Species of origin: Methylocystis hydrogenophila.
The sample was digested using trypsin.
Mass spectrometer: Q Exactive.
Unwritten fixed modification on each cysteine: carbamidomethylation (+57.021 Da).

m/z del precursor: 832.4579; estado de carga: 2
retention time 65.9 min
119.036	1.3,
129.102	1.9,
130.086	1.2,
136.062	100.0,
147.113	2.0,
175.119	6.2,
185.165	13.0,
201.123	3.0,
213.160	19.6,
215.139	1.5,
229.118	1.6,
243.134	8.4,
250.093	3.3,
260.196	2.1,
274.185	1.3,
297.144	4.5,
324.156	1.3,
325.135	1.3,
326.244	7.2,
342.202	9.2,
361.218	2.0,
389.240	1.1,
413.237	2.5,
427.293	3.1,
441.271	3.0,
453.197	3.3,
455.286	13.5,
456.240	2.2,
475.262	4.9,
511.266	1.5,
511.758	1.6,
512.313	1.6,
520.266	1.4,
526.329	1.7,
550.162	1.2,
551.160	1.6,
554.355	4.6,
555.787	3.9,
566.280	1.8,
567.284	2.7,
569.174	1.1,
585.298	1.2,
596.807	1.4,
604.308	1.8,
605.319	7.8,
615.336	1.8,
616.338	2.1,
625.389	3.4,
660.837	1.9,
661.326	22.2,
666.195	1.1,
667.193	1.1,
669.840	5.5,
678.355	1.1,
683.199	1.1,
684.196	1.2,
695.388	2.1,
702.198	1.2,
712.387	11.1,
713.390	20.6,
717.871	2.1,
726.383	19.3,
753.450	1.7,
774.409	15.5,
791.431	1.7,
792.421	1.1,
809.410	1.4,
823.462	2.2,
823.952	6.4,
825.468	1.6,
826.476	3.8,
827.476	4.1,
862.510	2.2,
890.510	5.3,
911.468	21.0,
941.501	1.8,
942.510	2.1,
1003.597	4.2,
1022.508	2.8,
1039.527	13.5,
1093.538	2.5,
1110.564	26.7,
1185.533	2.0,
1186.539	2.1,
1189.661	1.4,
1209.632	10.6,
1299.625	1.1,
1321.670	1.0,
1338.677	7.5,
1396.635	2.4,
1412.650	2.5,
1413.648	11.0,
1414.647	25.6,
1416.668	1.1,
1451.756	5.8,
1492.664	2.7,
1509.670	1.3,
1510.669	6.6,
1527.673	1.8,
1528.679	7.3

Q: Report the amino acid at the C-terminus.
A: Residue: arginine (R).

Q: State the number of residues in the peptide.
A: The peptide is 15 residues long.

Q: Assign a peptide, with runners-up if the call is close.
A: LVLEVAQHLGENSVR (secure, 99%)

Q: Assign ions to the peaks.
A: 175.119 y(1) | 185.165 a(2) | 201.123 int(EV-CO) | 213.160 b(2) | 215.139 int(LE-CO) | 229.118 int(EV) | 243.134 int(LE) | 274.185 y(2) | 326.244 b(3) | 342.202 int(VLE) | 361.218 y(3) | 413.237 int(LEVA) | 427.293 a(4) | 441.271 int(VLEV) | 455.286 b(4) | 456.240 y(8)^2 | 475.262 y(4) | 511.266 y(9)-H2O^2 | 511.758 y(9)-NH3^2 | 520.266 y(9)^2 | 554.355 b(5) | 555.787 y(10)^2 | 596.807 y(11)-NH3^2 | 604.308 y(5) | 605.319 y(11)^2 | 625.389 b(6) | 660.837 y(12)-H2O^2 | 661.326 y(6) | 669.840 y(12)^2 | 717.871 y(13)-NH3^2 | 726.383 y(13)^2 | 753.450 b(7) | 774.409 y(7) | 823.952 precursor-NH3^2 | 862.510 a(8) | 890.510 b(8) | 911.468 y(8) | 1003.597 b(9) | 1022.508 y(9)-NH3 | 1039.527 y(9) | 1093.538 y(10)-NH3 | 1110.564 y(10) | 1189.661 b(11) | 1209.632 y(11) | 1338.677 y(12) | 1451.756 y(13)